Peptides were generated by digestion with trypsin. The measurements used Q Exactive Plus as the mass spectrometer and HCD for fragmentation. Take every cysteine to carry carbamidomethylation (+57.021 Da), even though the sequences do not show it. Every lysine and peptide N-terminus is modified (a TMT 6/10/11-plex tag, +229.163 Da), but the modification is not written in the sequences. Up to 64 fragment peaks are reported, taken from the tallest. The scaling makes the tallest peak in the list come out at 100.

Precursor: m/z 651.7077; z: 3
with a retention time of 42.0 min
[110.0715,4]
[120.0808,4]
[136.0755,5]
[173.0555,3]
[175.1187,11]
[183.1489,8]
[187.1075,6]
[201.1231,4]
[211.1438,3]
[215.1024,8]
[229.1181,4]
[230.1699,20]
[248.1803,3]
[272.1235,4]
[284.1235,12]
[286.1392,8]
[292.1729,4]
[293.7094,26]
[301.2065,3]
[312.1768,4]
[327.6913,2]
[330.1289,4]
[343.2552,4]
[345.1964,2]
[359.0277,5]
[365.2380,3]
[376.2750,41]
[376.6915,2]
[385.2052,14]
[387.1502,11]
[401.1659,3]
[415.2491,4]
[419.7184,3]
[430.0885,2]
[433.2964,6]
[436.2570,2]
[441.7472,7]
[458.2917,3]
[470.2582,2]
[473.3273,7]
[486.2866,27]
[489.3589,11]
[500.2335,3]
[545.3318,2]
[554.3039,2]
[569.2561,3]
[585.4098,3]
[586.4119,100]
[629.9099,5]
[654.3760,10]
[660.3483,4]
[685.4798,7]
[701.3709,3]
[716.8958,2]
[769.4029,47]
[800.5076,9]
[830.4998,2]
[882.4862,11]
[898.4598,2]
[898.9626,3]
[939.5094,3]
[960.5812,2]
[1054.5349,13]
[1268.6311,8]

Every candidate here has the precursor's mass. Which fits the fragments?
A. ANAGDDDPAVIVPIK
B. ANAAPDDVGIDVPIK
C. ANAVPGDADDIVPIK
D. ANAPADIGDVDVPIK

Option D. Series b and y, matched ions: 9 for A, 12 for B, 9 for C and 15 for D.

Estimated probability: 99%
Peak labels: 173.0555 -> GD internal; 183.1489 -> PI-CO internal; 187.1075 -> DV-CO internal; 201.1231 -> DI-CO internal; 211.1438 -> PI internal; 215.1024 -> DV internal; 229.1181 -> DI internal; 230.1699 -> intact tag; 272.1235 -> GDV internal; 284.1235 -> PAD internal; 286.1392 -> DIG internal; 293.7094 -> y3++; 301.2065 -> b1+; 330.1289 -> DVD internal; 376.2750 -> y1+; 385.2052 -> IGDV internal; 387.1502 -> GDVD internal; 401.1659 -> DIGD internal; 415.2491 -> b2+; 458.2917 -> a3+; 486.2866 -> b3+; 489.3589 -> y2+; 569.2561 -> PADIGD internal; 586.4119 -> y3+; 654.3760 -> b5+; 685.4798 -> y4+; 769.4029 -> b6+; 800.5076 -> y5+; 882.4862 -> b7+; 939.5094 -> b8+; 1054.5349 -> b9+; 1268.6311 -> b11+